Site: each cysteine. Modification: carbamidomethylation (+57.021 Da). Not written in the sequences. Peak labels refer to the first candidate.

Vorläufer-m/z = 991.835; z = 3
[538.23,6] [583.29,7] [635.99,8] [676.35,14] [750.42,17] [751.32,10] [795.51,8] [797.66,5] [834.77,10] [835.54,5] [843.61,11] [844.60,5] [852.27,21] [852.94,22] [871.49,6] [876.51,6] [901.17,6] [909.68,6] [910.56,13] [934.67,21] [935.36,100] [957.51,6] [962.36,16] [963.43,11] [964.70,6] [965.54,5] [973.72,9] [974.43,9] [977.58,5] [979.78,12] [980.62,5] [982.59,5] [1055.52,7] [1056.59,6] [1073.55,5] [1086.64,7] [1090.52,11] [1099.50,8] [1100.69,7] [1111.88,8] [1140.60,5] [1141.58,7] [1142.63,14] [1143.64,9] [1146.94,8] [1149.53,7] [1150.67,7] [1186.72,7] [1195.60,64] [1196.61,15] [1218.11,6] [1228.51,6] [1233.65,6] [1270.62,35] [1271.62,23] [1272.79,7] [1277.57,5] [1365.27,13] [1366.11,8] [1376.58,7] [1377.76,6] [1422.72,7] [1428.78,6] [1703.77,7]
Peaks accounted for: 635.99 (y12(2+)), 676.35 (y6), 795.51 (b7), 843.61 (b15-H2O(2+)), 852.27 (b15(2+)), 876.51 (y8), 901.17 (b16(2+)), 935.36 (b17-H2O(2+)), 979.78 (y18(2+)), 1086.64 (y10), 1090.52 (y20(2+)), 1140.60 (b21-H2O(2+)), 1149.53 (b21(2+)), 1270.62 (y12), 1271.62 (y12 13C), 1703.77 (b15)
Top candidate: LHLQSTDYGNFLANEPSPLTVSVIDDK
Posterior probability: 0.90
Alternatives: none
Chemical formula: C132H205N33O45
Monoisotopic mass: 2972.4767 Da
Cleavages seen: 7 of 26
Residues whose order the peaks leave open: L1-D7, Y8-G9, N10-E15, P18-L19, T20-V21, S22-K27

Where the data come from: The specimen is from Magallana gigas. Sample conditions: material: gill mitochondria; extract: phosphoprotein-enriched mitochondrial proteins. Digestion enzyme: trypsin. Low-resolution MS/MS; allow 0.5 m/z on fragment masses.